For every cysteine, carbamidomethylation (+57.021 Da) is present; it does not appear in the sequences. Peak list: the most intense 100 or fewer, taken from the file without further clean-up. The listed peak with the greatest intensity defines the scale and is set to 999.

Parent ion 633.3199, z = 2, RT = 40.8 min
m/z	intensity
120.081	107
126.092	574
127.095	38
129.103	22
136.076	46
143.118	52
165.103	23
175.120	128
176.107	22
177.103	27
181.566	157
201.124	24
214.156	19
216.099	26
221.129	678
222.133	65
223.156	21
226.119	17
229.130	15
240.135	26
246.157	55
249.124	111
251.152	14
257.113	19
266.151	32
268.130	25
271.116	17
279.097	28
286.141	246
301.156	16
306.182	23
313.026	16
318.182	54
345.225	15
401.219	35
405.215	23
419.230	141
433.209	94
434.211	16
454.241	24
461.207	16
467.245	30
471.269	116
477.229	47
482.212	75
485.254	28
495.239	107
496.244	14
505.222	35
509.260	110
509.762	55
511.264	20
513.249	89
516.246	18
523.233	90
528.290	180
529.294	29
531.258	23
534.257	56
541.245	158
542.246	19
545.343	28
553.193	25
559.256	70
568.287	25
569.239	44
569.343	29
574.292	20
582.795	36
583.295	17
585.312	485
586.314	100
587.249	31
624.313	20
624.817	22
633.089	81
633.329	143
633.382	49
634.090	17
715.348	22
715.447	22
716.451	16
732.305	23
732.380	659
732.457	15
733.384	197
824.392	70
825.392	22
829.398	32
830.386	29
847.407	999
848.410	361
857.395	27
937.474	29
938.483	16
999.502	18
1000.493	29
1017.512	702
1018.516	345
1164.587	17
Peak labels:
120.081: imm(F)
126.092: imm(K(ac)-NH3)
127.095: imm(K(ac)-NH3) isotope
143.118: imm(K(ac))
175.120: y(1)
221.129: a(2)
222.133: a(2) isotope
226.119: int(PQ)
229.130: y(2)-NH3
246.157: y(2)
249.124: b(2)
286.141: int(K[+42.0106]D)
318.182: int(FK[+42.0106])
401.219: b(3)-H2O
419.230: b(3)
433.209: int(FK[+42.0106]D)
434.211: int(FK[+42.0106]D) isotope
454.241: y(4)-NH3
471.269: y(4)
509.260: y(9)++
509.762: y(9)++ isotope
511.264: y(5)-NH3
516.246: b(4)-H2O
528.290: y(5)
529.294: y(5) isotope
534.257: b(4)
568.287: y(6)-NH3
582.795: y(10)++
583.295: y(10)++ isotope
585.312: y(6)
586.314: y(6) isotope
624.313: prec-H2O++
624.817: prec-H2O++ isotope
715.348: y(7)-NH3
732.380: y(7)
733.384: y(7) isotope
829.398: y(8)-H2O
830.386: y(8)-NH3
847.407: y(8)
848.410: y(8) isotope
999.502: y(9)-H2O
1000.493: y(9)-NH3
1017.512: y(9)
1018.516: y(9) isotope
1164.587: y(10)
Candidate: TFK[+42.0106]DFGGPQAR (99%)
Modified residues: acetylation on K3; Formula: C57H84N16O17; Mass error: +4.1 ppm; Intensity explained: 77%; Cleavages seen: 9 of 10; Precursor neutral mass: 1264.625 Da

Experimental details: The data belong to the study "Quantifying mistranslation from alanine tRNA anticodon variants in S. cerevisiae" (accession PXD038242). Organism: Saccharomyces cerevisiae. Sample conditions: material: cells; medium: medium lacking leucine and uracil. Proteins were subjected to digestion with trypsin. MS instrument: Orbitrap Eclipse | fragmentation: HCD.